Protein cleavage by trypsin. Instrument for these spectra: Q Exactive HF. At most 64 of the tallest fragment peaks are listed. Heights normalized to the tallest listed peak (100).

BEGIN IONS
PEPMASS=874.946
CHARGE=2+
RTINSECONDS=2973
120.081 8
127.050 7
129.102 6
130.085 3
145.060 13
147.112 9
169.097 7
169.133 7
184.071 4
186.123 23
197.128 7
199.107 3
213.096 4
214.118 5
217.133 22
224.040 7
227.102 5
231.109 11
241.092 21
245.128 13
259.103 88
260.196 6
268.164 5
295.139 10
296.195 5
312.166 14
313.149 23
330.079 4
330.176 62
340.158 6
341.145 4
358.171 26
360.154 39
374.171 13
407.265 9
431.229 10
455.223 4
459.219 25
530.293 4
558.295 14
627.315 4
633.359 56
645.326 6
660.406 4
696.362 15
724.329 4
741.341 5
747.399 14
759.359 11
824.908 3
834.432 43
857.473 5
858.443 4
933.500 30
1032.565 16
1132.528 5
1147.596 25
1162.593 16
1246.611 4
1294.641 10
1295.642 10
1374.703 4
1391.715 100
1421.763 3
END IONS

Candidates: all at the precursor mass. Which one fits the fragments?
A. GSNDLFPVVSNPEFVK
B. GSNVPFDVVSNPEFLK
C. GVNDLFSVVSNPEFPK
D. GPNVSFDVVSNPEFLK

(B)
The number of matched b and y ions is 3 for A, 15 for B, 1 for C and 10 for D.

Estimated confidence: secure, 99%
Explained peaks:
y(12)+: 1391.715
b(3)+: 259.103
a(4)+: 330.176
y(5)+: 633.359
y(7)+: 834.432
int. PFD: 360.154
y(8)+: 933.500
b(4)+: 358.171
y(10)+: 1147.596
int. VPFD: 459.219
int. NV-CO: 186.123
int. PF-CO: 217.133
b(3)-H2O+: 241.092
y(9)+: 1032.565
y(12)++: 696.362
y(6)+: 747.399
int. PF: 245.128
b(2)+: 145.060
int. PEF: 374.171
a(3)+: 231.109
y(3)+: 407.265
y(1)+: 147.112
F immonium: 120.081
int. VP: 197.128
b(2)-H2O+: 127.050
int. VP-CO: 169.133
y(1)-H2O+: 129.102
y(2)+: 260.196
int. PFDVVS: 645.326
b(4)-H2O+: 340.158
int. NV: 214.118
int. PE: 227.102
b(5)+: 455.223
b(4)-NH3+: 341.145
y(1)-NH3+: 130.085
int. PE-CO: 199.107